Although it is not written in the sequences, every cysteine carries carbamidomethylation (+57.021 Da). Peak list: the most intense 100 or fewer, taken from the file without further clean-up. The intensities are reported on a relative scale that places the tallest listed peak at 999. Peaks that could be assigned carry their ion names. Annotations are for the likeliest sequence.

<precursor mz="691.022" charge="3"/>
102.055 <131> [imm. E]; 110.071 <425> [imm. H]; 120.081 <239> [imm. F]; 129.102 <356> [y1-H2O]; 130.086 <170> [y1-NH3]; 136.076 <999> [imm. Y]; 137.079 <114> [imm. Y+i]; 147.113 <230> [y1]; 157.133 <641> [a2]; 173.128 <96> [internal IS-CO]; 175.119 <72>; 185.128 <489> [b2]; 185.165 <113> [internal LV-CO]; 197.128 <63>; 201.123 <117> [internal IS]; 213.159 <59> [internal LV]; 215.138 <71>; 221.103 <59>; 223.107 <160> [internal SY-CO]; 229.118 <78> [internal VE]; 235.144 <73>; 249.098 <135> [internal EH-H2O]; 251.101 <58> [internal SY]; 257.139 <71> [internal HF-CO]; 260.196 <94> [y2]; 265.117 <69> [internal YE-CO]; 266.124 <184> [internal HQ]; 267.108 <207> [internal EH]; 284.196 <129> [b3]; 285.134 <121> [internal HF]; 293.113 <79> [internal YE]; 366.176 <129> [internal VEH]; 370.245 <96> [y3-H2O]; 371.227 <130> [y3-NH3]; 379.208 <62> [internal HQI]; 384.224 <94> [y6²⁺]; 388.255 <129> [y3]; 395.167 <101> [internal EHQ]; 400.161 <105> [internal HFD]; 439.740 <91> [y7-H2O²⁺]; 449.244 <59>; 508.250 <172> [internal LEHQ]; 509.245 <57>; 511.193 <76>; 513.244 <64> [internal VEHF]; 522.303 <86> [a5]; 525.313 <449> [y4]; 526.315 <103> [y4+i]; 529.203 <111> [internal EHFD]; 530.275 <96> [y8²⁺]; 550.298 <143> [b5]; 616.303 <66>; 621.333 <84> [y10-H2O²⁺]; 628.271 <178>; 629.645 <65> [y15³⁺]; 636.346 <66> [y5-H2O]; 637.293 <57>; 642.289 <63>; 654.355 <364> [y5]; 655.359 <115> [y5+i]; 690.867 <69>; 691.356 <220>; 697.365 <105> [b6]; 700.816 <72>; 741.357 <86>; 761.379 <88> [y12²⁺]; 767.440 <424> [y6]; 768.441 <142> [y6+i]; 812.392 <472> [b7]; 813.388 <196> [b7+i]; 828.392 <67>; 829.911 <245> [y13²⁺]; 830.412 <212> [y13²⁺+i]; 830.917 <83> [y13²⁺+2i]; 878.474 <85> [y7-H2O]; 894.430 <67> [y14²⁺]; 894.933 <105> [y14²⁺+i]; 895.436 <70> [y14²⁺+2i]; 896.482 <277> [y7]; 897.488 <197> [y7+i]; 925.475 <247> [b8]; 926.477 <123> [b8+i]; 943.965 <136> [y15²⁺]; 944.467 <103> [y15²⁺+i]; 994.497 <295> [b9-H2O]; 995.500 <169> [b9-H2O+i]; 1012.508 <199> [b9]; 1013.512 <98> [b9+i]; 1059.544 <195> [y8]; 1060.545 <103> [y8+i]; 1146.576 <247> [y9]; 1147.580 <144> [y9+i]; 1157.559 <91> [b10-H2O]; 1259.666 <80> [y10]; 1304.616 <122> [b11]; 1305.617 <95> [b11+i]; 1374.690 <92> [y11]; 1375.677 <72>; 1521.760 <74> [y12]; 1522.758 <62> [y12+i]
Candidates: {"ALVEHFDISYELEHQIK": "99%"}
PTMs: none
Chemical formula: C95H143N23O29
Calculated monoisotopic mass: 2070.0422 Da
Explained intensity: 90%
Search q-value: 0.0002
Measured neutral mass: 2070.044 Da
Order taken from the database: A1-L2

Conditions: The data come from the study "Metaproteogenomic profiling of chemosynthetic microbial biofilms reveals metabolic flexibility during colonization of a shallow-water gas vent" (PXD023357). Sample details: organism: microbial mat metagenome (Epsilon- and Gammaproteobacteria); material: filamentous microbial biofilm; setting: shallow-water marine gas vent, about 3 m depth; extract: total protein, Laemmli buffer and urea, in-gel trypsin digest; method: label-free nanoLC-MS/MS, C18, Q Exactive HF, data-dependent acquisition. The proteins underwent trypsin digestion.